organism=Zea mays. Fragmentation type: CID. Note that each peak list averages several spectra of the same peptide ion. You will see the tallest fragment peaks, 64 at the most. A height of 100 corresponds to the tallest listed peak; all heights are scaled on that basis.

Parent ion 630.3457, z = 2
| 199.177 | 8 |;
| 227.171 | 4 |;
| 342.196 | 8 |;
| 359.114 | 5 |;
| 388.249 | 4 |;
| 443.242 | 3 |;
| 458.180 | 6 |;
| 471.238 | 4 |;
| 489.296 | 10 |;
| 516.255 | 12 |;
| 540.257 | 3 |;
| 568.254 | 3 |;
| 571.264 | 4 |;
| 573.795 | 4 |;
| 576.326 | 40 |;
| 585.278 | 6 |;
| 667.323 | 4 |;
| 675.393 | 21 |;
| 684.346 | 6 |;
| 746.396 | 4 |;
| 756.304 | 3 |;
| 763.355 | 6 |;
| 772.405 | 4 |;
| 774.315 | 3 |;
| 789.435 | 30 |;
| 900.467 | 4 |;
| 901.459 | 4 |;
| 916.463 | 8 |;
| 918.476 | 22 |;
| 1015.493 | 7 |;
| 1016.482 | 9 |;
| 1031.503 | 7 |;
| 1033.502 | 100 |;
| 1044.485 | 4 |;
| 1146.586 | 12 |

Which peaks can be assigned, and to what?
388.249: y3 | 489.296: y4 | 576.326: y5 | 675.393: y6 | 789.435: y7 | 918.476: y8 | 1033.502: y9 | 1146.586: y10 | 573.795: y10^2 | 227.171: b2 | 342.196: b3 | 471.238: b4 | 585.278: b5 | 684.346: b6 | 772.405: y7-NH3 | 900.467: y8-H2O | 1015.493: y9-H2O | 1016.482: y9-NH3 | 568.254: b5-NH3 | 667.323: b6-NH3 | 199.177: a2 | 443.242: a4 | 359.114: DEN internal | 458.180: DENV internal | 901.459: y8-H2O 13C

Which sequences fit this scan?
LIDENVSTQLK
How sure: confident

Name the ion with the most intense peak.
m/z 1033.502 represents y9, namely the last 9 residues (DENVSTQLK), charge 1+.

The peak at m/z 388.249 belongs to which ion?
The signal at m/z 388.249 corresponds to y3, namely the last 3 residues (QLK), charge 1+.